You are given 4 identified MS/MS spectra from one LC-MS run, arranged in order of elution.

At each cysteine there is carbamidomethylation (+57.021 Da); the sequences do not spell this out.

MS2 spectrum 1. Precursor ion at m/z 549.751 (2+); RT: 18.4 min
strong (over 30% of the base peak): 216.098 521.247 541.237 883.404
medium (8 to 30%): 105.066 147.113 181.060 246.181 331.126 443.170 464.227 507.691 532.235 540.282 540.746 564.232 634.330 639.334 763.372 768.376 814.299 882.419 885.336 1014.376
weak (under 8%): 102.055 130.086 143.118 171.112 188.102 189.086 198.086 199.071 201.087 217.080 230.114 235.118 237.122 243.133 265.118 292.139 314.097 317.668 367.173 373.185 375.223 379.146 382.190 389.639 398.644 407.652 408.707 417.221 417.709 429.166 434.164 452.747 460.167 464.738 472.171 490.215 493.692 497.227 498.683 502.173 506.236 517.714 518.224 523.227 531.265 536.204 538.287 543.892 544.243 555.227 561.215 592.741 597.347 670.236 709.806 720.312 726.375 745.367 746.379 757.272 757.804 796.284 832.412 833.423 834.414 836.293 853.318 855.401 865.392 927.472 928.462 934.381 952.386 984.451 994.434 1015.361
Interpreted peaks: 102.055 (imm(E)), 130.086 (y1-NH3), 147.113 (y1), 188.102 (a2), 198.086 (b2-H2O), 199.071 (b2-NH3), 216.098 (b2), 237.122 (internal TY-CO), 246.181 (y2), 265.118 (internal TY), 314.097 (b3-NH3), 331.126 (b3), 375.223 (y3), 460.167 (b4), 497.227 (y8-H2O++), 506.236 (y8++), 538.287 (y4), 540.746 (precursor-H2O++), 541.237 (precursor-NH3++), 561.215 (b5), 639.334 (y5), 768.376 (y6), 836.293 (b7-NH3), 853.318 (b7), 865.392 (y7-H2O), 883.404 (y7), 934.381 (b8-H2O), 952.386 (b8), 994.434 (y8-NH3)
Ranking: {"SQDETYEVK": "very strong, 99%"}
Molecular formula: C46H71N11O20
Precursor neutral mass: 1097.487 Da

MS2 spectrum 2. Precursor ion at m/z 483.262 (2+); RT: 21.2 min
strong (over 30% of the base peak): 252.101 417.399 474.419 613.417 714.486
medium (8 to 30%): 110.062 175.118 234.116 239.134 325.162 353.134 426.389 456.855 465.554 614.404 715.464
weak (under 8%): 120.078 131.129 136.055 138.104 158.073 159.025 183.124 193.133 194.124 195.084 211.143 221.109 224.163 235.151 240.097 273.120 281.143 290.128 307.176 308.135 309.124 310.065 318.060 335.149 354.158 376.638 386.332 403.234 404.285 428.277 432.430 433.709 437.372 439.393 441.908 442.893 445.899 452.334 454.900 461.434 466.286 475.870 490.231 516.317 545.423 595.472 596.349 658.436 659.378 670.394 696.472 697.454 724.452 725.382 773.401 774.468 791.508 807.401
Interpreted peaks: 175.118 (y1), 273.120 (y2-NH3), 335.149 (b4-H2O), 403.234 (y3), 516.317 (y4), 596.349 (y5-NH3), 773.401 (b8-H2O)
Ranking: {"GGHTPILDR": "strong, 90%"}
Molecular formula: C41H68N14O13
Precursor neutral mass: 964.509 Da

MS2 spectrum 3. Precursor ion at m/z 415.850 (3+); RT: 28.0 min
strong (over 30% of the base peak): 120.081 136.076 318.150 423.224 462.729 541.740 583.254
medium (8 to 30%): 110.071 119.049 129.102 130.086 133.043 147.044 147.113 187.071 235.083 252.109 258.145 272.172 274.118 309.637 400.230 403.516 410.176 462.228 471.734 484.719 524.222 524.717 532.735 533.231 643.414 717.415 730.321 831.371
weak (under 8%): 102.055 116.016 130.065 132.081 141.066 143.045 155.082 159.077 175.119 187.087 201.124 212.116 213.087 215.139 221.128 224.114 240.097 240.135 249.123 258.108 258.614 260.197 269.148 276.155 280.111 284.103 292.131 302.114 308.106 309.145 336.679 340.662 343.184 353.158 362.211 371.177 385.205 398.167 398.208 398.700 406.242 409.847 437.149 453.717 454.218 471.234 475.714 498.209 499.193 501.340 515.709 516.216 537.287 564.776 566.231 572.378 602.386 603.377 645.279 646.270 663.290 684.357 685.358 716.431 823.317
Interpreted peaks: 102.055 (imm(E)), 110.071 (imm(H)), 120.081 (imm(F)), 129.102 (y1-H2O), 130.086 (y1-NH3), 133.043 (imm(C(cam))), 136.076 (imm(Y)), 147.113 (y1), 212.116 (y3++), 221.128 (internal TF-CO), 224.114 (internal NH-CO), 249.123 (internal TF), 252.109 (internal NH), 258.145 (y2-H2O), 258.614 (b4++), 276.155 (y2), 280.111 (internal FC-CO), 292.131 (y4++), 308.106 (internal FC), 353.158 (internal NHT), 409.847 (precursor-H2O+++), 410.176 (precursor-NH3+++), 423.224 (y3), 437.149 (internal CFE), 475.714 (y7-H2O++), 484.719 (y7++), 498.209 (b4-H2O), 499.193 (b4-NH3), 516.216 (b4), 532.735 (y8-H2O++), 533.231 (y8-NH3++), 541.740 (y8++), 566.231 (y4-NH3), 583.254 (y4), 645.279 (b5-H2O), 663.290 (b5), 730.321 (y5), 823.317 (b6), 831.371 (y6)
Ranking: {"YNHTFCFEK": "very strong, 99%"}
Molecular formula: C57H76N14O16S
Precursor neutral mass: 1244.528 Da

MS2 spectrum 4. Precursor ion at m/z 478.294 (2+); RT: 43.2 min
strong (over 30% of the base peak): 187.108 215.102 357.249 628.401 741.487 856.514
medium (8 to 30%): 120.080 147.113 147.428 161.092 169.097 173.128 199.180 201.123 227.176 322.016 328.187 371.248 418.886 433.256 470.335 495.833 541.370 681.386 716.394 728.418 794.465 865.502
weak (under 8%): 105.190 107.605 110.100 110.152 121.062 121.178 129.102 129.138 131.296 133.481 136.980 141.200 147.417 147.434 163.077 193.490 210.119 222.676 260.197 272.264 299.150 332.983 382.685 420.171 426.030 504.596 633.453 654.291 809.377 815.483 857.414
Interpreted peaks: 129.102 (y1-H2O), 147.113 (y1), 173.128 (internal IS-CO), 187.108 (a2), 201.123 (internal IS), 215.102 (b2), 260.197 (y2), 328.187 (b3), 357.249 (y3), 371.248 (y7++), 470.335 (y4), 541.370 (y5), 628.401 (y6), 741.487 (y7), 856.514 (y8)
Ranking: {"VDISALPLK": "very strong, 99%"}
Molecular formula: C44H78N10O13
Precursor neutral mass: 954.573 Da

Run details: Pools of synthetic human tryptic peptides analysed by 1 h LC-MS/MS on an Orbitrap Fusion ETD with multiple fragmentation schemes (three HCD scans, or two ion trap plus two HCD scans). Frag. method: HCD. The sample consists of synthetic peptides.